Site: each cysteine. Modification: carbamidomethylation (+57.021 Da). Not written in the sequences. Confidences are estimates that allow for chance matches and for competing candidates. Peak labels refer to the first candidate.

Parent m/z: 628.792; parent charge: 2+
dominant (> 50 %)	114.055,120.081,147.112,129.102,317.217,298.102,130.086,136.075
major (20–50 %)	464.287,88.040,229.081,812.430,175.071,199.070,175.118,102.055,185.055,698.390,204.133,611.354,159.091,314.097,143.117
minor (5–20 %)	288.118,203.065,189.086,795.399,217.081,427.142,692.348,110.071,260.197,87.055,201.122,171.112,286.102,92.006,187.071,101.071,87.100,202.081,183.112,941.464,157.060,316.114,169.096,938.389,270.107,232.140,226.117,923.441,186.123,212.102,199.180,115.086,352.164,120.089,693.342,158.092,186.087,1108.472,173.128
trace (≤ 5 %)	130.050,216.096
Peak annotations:
147.112: y1 +K
260.197: y2 +L
317.217: y3 +G
464.287: y4 +F
611.354: y5 +F
698.390: y6 +S
812.430: y7 +N
941.464: y8 +E
114.055: b1 +(ac)-A
229.081: b2 +D
316.114: b3 +S
129.102: y1-H2O
130.086: y1-NH3
795.399: y7-NH3
298.102: b3-H2O
427.142: b4-H2O
288.118: a3
143.117: int(GL-CO)
171.112: int(GL)
175.071: int(DS-CO)
185.055: int(DS-H2O)
189.086: int(SE-CO)
199.070: int(SE-H2O)
202.081: int(NS)
203.065: int(DS)
217.081: int(SE)
352.164: int(FFG)
87.055: Imm-N
88.040: Imm-D
102.055: Imm-E
120.081: Imm-F
Interpretation: (ac)-ADSENSFFGLK
ID confidence: secure, 99%
Chemical formula: C56H81N13O20
Cleavages seen: 10 of 10
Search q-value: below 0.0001
Stretches of unproven order: none

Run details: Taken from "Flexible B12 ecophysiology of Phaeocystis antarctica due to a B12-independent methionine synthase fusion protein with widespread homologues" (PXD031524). Source organism: Phaeocystis antarctica. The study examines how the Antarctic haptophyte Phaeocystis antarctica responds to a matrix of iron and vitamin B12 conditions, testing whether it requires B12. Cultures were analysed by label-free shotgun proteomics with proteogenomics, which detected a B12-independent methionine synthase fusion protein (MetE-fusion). The enzyme used for digestion was trypsin. Measurements were performed with Q Exactive as the instrument.